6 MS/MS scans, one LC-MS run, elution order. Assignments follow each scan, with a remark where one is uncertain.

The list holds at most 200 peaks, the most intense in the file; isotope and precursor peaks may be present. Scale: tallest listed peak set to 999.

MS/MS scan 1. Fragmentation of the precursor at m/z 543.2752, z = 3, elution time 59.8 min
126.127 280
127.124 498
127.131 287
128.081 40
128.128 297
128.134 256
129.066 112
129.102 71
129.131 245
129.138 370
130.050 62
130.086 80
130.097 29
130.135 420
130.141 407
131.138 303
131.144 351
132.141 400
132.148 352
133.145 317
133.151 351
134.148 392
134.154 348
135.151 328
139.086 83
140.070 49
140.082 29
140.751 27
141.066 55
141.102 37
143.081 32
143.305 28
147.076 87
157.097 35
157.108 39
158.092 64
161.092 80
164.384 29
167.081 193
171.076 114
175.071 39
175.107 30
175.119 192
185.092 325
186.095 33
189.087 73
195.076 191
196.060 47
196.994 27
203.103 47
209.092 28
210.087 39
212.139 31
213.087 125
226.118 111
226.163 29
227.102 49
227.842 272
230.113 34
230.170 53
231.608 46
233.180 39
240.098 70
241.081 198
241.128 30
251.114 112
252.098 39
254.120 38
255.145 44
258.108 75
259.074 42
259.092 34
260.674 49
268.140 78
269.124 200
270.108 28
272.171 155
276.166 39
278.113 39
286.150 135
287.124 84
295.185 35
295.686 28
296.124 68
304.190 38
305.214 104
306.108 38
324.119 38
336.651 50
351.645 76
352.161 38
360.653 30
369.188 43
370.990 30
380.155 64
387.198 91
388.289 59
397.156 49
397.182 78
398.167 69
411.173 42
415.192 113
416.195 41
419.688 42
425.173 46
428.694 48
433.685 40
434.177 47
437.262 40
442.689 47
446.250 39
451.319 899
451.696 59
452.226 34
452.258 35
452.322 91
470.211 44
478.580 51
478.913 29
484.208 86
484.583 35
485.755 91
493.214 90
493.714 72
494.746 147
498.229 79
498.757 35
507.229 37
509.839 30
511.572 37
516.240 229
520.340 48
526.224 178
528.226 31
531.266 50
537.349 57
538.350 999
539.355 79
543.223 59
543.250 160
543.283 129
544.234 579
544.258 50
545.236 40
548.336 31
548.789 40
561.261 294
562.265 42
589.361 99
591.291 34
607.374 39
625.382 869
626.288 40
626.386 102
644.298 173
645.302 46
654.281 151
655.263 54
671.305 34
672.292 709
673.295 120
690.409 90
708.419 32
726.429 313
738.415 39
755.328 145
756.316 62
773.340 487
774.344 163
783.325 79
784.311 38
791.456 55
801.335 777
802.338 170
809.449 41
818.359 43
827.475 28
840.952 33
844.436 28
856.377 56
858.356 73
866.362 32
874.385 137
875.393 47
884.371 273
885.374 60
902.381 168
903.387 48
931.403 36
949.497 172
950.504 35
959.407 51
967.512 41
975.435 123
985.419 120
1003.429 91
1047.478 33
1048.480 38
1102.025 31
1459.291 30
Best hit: EREEQETTSSK(tmtpro)
P(correct): 0.99
Chemical formula: C59[13C]7H111N17[15N]2O28
Share of listed intensity explained: 68%
Cleavages seen: 8 of 10
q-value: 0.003
From protein: Nucleoprotein TPR (TPR, P12270)
Species: Homo sapiens
Annotation: {"126.13": "reporter ion", "127.12": "reporter ion", "127.13": "reporter ion", "128.13": "reporter ion", "128.13": "reporter ion", "129.13": "reporter ion", "129.14": "reporter ion", "130.14": "reporter ion", "130.14": "reporter ion", "131.14": "reporter ion", "131.14": "reporter ion", "132.14": "reporter ion", "132.15": "reporter ion", "133.15": "reporter ion", "133.15": "reporter ion", "134.15": "reporter ion", "134.15": "reporter ion", "135.15": "reporter ion", "147.08": "int SS-CO", "161.09": "int TS-CO", "171.08": "int TS-H2O", "175.07": "int SS", "175.11": "int TT-CO", "185.09": "int TT-H2O", "186.10": "int TT-H2O M+1", "189.09": "int TS", "203.10": "int TT", "226.16": "y1(2+)", "230.11": "int EQ-CO", "240.10": "int EQ-H2O", "241.08": "int EE-H2O", "258.11": "int EQ", "259.09": "int EE", "260.67": "y2-H2O(2+)", "268.14": "b2-H2O", "269.12": "b2-NH3", "286.15": "b2", "304.19": "y3-H2O(2+)", "305.21": "whole tag", "336.65": "b5(2+)", "387.20": "a3", "397.18": "b3-H2O", "398.17": "b3-NH3", "415.19": "b3", "416.20": "b3 M+1", "442.69": "b7-H2O(2+)", "451.32": "y1", "451.70": "b7(2+)", "493.21": "b8-H2O(2+)", "493.71": "b8-H2O(2+) M+1", "520.34": "y2-H2O", "526.22": "b4-H2O", "538.35": "y2", "539.36": "y2 M+1", "543.25": "int REEQ", "544.26": "int REEQ M+1", "607.37": "y3-H2O", "625.38": "y3", "626.39": "y3 M+1", "644.30": "a5", "645.30": "a5 M+1", "654.28": "b5-H2O", "655.26": "b5-NH3", "672.29": "b5", "673.30": "b5 M+1", "708.42": "y4-H2O", "726.43": "y4", "773.34": "a6", "774.34": "a6 M+1", "783.33": "b6-H2O", "784.31": "b6-NH3", "801.34": "b6", "802.34": "b6 M+1", "827.48": "y5", "874.39": "a7", "875.39": "a7 M+1", "884.37": "b7-H2O", "885.37": "b7-H2O M+1", "902.38": "b7", "903.39": "b7 M+1", "975.44": "a8", "985.42": "b8-H2O", "1003.43": "b8"}

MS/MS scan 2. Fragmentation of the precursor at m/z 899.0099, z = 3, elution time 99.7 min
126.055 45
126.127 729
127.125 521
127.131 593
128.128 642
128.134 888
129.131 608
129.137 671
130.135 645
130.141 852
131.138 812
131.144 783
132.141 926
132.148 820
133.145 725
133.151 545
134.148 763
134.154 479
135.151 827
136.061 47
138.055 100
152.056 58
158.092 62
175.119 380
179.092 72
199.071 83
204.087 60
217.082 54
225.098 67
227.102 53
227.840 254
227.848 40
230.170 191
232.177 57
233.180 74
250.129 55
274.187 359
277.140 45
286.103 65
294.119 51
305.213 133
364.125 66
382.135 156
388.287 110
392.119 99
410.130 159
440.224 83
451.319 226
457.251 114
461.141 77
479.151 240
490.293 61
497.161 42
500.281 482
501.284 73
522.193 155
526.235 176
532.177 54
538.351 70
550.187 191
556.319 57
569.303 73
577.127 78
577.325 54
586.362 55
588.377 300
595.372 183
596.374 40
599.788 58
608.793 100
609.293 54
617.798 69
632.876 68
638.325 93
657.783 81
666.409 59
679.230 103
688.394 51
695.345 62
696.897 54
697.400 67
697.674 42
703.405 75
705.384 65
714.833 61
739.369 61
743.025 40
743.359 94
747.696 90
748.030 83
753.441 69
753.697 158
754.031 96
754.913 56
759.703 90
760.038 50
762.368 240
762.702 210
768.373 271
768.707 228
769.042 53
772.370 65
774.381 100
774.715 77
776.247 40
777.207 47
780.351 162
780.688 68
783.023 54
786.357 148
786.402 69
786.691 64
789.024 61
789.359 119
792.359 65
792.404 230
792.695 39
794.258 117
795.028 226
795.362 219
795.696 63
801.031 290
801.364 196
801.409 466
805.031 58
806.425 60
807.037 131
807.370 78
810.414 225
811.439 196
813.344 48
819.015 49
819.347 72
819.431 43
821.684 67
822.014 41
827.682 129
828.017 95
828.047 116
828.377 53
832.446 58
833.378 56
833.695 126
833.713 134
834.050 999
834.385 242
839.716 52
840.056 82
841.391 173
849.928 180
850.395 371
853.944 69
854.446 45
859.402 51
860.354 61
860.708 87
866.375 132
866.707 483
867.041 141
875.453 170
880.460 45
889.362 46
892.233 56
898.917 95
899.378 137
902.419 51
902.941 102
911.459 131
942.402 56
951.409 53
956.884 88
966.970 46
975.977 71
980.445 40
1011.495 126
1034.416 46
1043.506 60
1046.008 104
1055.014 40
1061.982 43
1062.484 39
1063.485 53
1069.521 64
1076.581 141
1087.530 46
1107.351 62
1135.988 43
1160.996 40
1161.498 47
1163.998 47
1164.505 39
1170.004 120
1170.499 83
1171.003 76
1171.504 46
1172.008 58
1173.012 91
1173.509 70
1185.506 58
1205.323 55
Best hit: (tmtpro)-GQSQTS(ph)PDHRS(ph)DTS(ph)S(ph)PEVR
P(correct): 0.40
Runners-up: (tmtpro)-GQSQTS(ph)PDHRSDT(ph)S(ph)S(ph)PEVR [0.25]; (tmtpro)-GQSQTS(ph)PDHRS(ph)DT(ph)SS(ph)PEVR [0.10]; something unlisted [0.25]
Annotation for the first candidate: {"126.13": "reporter ion", "127.13": "reporter ion", "127.13": "reporter ion", "128.13": "reporter ion", "128.13": "reporter ion", "129.13": "reporter ion", "129.14": "reporter ion", "130.14": "reporter ion", "130.14": "reporter ion", "131.14": "reporter ion", "131.14": "reporter ion", "132.14": "reporter ion", "132.15": "reporter ion", "133.15": "reporter ion", "133.15": "reporter ion", "134.15": "reporter ion", "134.15": "reporter ion", "135.15": "reporter ion", "158.09": "y1-NH3", "175.12": "y1", "274.19": "y2", "305.21": "whole tag", "490.29": "b2", "500.28": "y4", "501.28": "y4 M+1", "569.30": "y5-H3PO4", "577.33": "b3", "705.38": "b4", "806.43": "b5", "875.45": "b6-H3PO4", "1087.53": "b8-H3PO4", "1185.51": "b8"}

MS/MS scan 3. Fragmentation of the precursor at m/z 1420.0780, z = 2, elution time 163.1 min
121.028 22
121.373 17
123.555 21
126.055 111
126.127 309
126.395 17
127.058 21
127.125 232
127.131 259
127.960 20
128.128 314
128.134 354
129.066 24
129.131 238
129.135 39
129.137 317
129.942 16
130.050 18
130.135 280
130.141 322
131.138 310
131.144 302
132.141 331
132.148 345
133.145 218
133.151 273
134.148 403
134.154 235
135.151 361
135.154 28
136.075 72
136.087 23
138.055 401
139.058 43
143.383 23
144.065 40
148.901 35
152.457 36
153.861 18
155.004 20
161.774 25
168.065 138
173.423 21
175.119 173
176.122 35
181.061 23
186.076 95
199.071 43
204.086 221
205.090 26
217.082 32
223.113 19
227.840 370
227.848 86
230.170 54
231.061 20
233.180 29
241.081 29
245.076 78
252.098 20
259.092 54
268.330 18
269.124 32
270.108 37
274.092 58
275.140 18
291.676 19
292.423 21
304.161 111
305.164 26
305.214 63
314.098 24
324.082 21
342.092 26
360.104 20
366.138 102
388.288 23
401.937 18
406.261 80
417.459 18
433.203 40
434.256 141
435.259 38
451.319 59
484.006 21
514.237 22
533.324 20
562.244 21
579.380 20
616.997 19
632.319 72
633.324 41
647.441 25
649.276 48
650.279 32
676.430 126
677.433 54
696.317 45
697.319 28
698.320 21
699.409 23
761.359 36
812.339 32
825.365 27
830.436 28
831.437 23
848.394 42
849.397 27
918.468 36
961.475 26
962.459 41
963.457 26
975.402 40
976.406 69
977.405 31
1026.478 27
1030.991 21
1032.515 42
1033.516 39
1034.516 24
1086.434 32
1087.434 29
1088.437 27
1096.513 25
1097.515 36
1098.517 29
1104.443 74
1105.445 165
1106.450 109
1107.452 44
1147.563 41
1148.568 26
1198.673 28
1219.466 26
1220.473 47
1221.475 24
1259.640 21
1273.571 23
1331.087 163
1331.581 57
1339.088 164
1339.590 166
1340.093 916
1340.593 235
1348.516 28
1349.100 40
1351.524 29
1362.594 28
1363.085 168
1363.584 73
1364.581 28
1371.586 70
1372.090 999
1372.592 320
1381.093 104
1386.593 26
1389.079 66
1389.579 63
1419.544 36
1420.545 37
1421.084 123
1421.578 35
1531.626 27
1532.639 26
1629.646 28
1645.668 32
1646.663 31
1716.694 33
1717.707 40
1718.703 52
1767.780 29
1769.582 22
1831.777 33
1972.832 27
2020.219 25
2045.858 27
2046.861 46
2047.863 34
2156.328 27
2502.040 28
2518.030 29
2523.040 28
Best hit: (tmtpro)-EM(ox)DES(ph)LANLSEDEYYSEEER via the M+1 peak
P(correct): 0.65
Runners-up: (tmtpro)-EM(ox)DESLANLS(ph)EDEYYSEEER via the M+1 peak [0.35]
From protein: Lysine-specific histone demethylase 1A (KDM1A, O60341)
Species: Homo sapiens
Annotation for the first candidate: {"126.13": "reporter ion", "127.13": "reporter ion", "127.13": "reporter ion", "128.13": "reporter ion", "128.13": "reporter ion", "129.13": "reporter ion", "129.14": "reporter ion", "129.14": "reporter ion", "130.14": "reporter ion", "130.14": "reporter ion", "131.14": "reporter ion", "131.14": "reporter ion", "132.14": "reporter ion", "132.15": "reporter ion", "133.15": "reporter ion", "133.15": "reporter ion", "134.15": "reporter ion", "134.15": "reporter ion", "135.15": "reporter ion", "135.15": "reporter ion", "136.08": "Y immonium", "175.12": "y1", "176.12": "y1 M+1", "304.16": "y2", "305.16": "y2 M+1", "305.21": "whole tag", "406.26": "a1", "433.20": "y3", "434.26": "b1", "435.26": "b1 M+1", "562.24": "y4", "632.32": "b3-CH4SO", "633.32": "b3-CH4SO M+1", "649.28": "y5", "650.28": "y5 M+1", "696.32": "b3", "697.32": "b3 M+1", "698.32": "b3 M+2", "761.36": "b4-CH4SO", "812.34": "y6", "825.37": "b4", "975.40": "y7", "976.41": "y7 M+1", "977.41": "y7 M+2", "1086.43": "y8-H2O", "1087.43": "y8-H2O M+1", "1088.44": "y8-H2O M+2", "1104.44": "y8", "1105.45": "b6", "1106.45": "b6 M+1", "1107.45": "b6 M+2", "1219.47": "y9", "1220.47": "y9 M+1", "1221.48": "y9 M+2", "1348.52": "y10", "1716.69": "b12-H2O", "1717.71": "b12-H2O M+1", "1718.70": "b12-H2O M+2"}

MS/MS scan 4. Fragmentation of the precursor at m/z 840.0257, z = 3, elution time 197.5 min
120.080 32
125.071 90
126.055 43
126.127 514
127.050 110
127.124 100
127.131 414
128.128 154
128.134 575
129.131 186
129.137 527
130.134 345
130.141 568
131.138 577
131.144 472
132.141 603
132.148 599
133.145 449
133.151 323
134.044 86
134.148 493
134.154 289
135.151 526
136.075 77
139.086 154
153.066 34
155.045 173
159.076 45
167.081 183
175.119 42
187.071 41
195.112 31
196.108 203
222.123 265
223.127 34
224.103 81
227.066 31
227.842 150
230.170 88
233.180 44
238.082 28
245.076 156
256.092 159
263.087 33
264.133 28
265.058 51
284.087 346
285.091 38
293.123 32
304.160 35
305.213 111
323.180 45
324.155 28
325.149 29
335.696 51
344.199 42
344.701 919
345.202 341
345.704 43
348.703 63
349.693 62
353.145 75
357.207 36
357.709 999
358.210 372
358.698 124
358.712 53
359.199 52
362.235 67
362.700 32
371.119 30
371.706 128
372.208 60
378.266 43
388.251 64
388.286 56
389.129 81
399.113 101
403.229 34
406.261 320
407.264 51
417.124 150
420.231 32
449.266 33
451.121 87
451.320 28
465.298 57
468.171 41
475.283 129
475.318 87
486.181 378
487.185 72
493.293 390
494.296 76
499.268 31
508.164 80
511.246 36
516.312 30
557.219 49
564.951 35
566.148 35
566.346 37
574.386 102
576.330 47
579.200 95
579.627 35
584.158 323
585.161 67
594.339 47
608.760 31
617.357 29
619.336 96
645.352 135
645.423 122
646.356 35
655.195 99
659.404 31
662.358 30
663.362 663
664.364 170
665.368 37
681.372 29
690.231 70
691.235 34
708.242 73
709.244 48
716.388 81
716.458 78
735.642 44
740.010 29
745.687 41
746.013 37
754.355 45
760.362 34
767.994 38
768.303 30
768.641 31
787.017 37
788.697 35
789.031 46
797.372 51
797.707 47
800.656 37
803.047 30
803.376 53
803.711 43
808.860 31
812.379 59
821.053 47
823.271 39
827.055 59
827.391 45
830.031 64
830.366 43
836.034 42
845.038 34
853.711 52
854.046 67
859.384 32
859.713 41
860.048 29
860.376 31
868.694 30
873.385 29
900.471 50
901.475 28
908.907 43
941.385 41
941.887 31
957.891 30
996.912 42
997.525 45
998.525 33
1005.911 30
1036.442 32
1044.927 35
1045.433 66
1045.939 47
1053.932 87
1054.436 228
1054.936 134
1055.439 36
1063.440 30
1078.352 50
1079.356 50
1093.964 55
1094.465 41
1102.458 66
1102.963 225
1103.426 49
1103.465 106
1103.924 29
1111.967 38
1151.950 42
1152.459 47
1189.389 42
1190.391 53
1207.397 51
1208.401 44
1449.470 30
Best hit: no confident match

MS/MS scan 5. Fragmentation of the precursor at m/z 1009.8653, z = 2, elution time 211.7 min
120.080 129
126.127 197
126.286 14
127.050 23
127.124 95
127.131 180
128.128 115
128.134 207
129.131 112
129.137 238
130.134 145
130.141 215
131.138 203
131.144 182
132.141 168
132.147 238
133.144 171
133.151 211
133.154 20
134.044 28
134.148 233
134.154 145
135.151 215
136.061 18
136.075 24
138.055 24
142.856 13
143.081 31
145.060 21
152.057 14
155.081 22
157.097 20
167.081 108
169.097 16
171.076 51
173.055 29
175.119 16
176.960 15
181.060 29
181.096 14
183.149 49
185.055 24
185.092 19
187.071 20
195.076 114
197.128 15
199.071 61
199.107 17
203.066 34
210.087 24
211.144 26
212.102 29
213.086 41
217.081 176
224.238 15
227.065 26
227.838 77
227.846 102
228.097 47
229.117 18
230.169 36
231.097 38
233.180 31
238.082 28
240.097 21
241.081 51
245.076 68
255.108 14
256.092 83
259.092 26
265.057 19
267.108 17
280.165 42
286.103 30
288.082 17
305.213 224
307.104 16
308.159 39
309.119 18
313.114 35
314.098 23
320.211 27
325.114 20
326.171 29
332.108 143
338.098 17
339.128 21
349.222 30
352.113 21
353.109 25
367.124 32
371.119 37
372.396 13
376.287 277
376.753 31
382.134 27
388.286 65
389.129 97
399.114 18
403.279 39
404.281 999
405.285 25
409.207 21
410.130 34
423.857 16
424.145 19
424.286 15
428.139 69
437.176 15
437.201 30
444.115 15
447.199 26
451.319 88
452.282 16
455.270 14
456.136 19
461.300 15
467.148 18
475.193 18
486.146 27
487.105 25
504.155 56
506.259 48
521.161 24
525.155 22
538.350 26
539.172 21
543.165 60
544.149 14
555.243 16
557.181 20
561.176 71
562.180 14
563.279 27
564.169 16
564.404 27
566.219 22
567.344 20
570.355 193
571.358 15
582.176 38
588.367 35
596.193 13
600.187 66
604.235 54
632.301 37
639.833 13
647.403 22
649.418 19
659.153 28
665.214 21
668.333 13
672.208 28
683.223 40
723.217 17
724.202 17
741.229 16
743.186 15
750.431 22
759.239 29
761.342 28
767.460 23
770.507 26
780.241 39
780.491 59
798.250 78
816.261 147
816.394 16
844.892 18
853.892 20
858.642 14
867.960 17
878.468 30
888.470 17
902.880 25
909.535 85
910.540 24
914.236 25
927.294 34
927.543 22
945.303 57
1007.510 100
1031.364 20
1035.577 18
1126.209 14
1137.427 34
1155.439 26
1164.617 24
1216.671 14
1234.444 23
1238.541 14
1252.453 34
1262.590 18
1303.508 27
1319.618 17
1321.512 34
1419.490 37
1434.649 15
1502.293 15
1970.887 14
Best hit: (tmtpro)-VPS(ph)PLEGS(ph)EGDGDT(ph)D
P(correct): 0.95
Chemical formula: C67[13C]7H119N16[15N]2O41P3
Share of listed intensity explained: 57%
Cleavages seen: 6 of 14
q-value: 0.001
From protein: Pseudouridylate synthase 1 homolog (PUS1, Q9Y606)
Species: Homo sapiens
Annotation: {"126.13": "reporter ion", "127.12": "reporter ion", "127.13": "reporter ion", "128.13": "reporter ion", "128.13": "reporter ion", "129.13": "reporter ion", "129.14": "reporter ion", "130.13": "reporter ion", "130.14": "reporter ion", "131.14": "reporter ion", "131.14": "reporter ion", "132.14": "reporter ion", "132.15": "reporter ion", "133.14": "reporter ion", "133.15": "reporter ion", "133.15": "reporter ion", "134.15": "reporter ion", "134.15": "reporter ion", "135.15": "reporter ion", "217.08": "y2-H3PO4", "288.08": "int DGD", "305.21": "whole tag", "332.11": "y3-H3PO4", "376.29": "a1", "389.13": "y4-H3PO4", "404.28": "b1", "405.29": "b1 M+1", "467.15": "int LEGS(ph)", "475.19": "int PS(ph)PL", "487.11": "y4", "504.16": "y5-H3PO4", "561.18": "y6-H3PO4", "562.18": "y6-H3PO4 M+1", "570.36": "b3-H3PO4", "571.36": "b3-H3PO4 M+1", "604.24": "int PS(ph)PLE", "659.15": "y6", "668.33": "b3", "780.49": "b5-H3PO4", "878.47": "b5", "909.54": "b6-H3PO4", "910.54": "b6-H3PO4 M+1", "914.24": "y9-H3PO4", "1007.51": "b6", "1262.59": "b9-H3PO4", "1319.62": "b10-H3PO4", "1434.65": "b11-H3PO4"}

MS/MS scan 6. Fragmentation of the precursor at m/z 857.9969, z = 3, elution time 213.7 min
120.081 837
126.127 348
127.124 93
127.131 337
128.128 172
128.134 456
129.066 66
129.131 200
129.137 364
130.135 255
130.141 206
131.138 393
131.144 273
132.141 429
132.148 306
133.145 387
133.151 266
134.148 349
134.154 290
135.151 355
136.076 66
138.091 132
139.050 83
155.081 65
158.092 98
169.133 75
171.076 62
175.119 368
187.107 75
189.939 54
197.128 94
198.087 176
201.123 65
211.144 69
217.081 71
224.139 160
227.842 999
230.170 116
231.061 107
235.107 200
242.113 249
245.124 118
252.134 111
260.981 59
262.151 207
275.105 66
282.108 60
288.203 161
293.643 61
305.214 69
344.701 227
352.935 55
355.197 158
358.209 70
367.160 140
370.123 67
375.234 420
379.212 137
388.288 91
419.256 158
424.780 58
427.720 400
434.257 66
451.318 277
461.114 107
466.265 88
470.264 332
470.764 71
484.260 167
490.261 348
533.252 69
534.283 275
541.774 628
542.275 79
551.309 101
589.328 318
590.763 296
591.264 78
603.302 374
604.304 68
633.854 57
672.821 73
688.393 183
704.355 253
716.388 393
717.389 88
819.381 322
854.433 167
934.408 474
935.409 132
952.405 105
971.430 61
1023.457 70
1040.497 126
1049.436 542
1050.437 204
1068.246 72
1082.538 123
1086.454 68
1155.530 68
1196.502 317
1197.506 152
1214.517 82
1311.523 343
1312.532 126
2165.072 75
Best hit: (tmtpro)-NDS(ph)LS(ph)S(ph)LDFDDDDVDLSR
P(correct): 0.99
Chemical formula: C90[13C]7H154N23[15N]2O50P3
Share of listed intensity explained: 61%
Cleavages seen: 13 of 17
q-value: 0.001
From protein: Adenomatous polyposis coli protein (APC, P25054)
Species: Homo sapiens
Annotation: {"120.08": "F immonium", "126.13": "reporter ion", "127.12": "reporter ion", "127.13": "reporter ion", "128.13": "reporter ion", "128.13": "reporter ion", "129.13": "reporter ion", "129.14": "reporter ion", "130.14": "reporter ion", "130.14": "reporter ion", "131.14": "reporter ion", "131.14": "reporter ion", "132.14": "reporter ion", "132.15": "reporter ion", "133.15": "reporter ion", "133.15": "reporter ion", "134.15": "reporter ion", "134.15": "reporter ion", "135.15": "reporter ion", "158.09": "y1-NH3", "175.12": "y1", "201.12": "int LS", "231.06": "int DD", "245.12": "y2-NH3", "262.15": "y2", "305.21": "whole tag", "358.21": "y3-NH3", "375.23": "y3", "419.26": "b1", "461.11": "int DDDD", "490.26": "y4", "534.28": "b2", "589.33": "y5", "603.30": "b3-H3PO4", "604.30": "b3-H3PO4 M+1", "704.36": "y6", "716.39": "b4-H3PO4", "717.39": "b4-H3PO4 M+1", "819.38": "y7", "934.41": "y8", "935.41": "y8 M+1", "1049.44": "y9", "1050.44": "y9 M+1", "1196.50": "y10", "1197.51": "y10 M+1", "1311.52": "y11", "1312.53": "y11 M+1"}

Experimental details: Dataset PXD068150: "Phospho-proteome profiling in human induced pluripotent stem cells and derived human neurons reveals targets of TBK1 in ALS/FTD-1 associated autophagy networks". Sample organism: Homo sapiens. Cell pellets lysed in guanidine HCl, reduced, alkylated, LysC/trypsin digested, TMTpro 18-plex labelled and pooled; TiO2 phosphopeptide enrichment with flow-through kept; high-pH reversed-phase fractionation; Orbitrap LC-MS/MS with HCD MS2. Sample details: method: TMTpro 18-plex, Orbitrap HCD MS2. The peptides come from proteins digested with trypsin. Frag. method: HCD.